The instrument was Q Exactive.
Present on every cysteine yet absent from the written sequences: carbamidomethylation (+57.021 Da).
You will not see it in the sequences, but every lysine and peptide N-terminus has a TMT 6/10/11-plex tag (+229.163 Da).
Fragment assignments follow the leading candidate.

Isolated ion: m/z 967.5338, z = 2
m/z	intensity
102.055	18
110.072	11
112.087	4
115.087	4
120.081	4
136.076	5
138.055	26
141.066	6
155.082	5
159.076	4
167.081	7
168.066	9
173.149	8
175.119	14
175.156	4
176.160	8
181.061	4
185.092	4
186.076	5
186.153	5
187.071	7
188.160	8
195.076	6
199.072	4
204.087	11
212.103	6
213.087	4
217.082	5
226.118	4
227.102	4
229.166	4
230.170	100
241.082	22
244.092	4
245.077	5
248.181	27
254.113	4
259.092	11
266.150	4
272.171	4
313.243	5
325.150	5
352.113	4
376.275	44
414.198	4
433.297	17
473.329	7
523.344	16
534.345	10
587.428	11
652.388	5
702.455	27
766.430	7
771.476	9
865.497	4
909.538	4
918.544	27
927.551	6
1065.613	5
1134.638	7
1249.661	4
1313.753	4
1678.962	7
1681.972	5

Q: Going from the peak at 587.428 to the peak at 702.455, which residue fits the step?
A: It works out to 115.027, which fits aspartate (D) (residue mass 115.027).

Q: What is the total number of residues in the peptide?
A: Residue count: 10.

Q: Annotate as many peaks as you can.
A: y1 = 376.275, y2 = 523.344, y3 = 652.388, y4 = 766.430, y5 = 865.497, y7 = 1065.613, b1 = 587.428, b2 = 702.455, y8-H3PO4 = 1134.638, y9-H3PO4 = 1249.661, b3-H3PO4 = 771.476, b8-H3PO4 = 1313.753, precursor-H3PO4 2+ = 918.544, immonium E = 102.055, immonium F = 120.081, intact tag = 230.170

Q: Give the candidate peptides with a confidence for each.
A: KDS[Phospho]LSVNEFK
Probability: 95%

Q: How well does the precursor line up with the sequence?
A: Referenced to the computed m/z of 967.5338, the error is 0.0 ppm.

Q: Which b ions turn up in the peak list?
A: b1 and b2.

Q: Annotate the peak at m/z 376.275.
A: The peak at m/z 376.275 comes from y1, that is, the last residue (K), charge 1+.

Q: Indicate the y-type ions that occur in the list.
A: y1, y2, y3, y4, y5 and y7.